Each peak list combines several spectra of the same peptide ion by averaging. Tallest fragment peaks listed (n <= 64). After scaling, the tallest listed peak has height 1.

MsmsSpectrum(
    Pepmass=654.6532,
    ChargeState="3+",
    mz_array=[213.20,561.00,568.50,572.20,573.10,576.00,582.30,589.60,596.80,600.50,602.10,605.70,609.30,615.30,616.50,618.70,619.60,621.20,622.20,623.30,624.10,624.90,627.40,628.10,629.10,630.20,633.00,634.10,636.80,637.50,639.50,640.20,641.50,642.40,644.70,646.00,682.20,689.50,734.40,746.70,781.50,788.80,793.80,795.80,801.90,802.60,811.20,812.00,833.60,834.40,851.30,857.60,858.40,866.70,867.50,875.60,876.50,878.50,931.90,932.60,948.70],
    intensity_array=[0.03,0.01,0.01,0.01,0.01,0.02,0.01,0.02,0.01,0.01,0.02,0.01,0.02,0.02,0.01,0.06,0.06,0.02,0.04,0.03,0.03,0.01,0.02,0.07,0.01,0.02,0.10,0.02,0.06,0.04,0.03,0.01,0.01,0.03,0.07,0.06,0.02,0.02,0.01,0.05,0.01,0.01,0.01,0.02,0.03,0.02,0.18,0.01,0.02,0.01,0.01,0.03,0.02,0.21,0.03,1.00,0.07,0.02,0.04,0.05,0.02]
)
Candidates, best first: {"VLEENLNTTDVEFHSSK": "99%"}
Mods: none | Backbone bonds with an ion: 6 of 16 | From protein: Protein transport protein sec39 (sec39, O14266) | Residues: 676-692
Ions assigned:
- 833.60: y7
- 633.00: y11++
- 746.70: y13++
- 811.20: y14++
- 875.60: y15++
- 931.90: y16++
- 213.20: b2
- 866.70: y15-H2O++
- 834.40: y7 isotope

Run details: The sample comes from Schizosaccharomyces pombe. The experiment used CID for fragmentation. The fragment scans are low resolution (about ±0.5 m/z).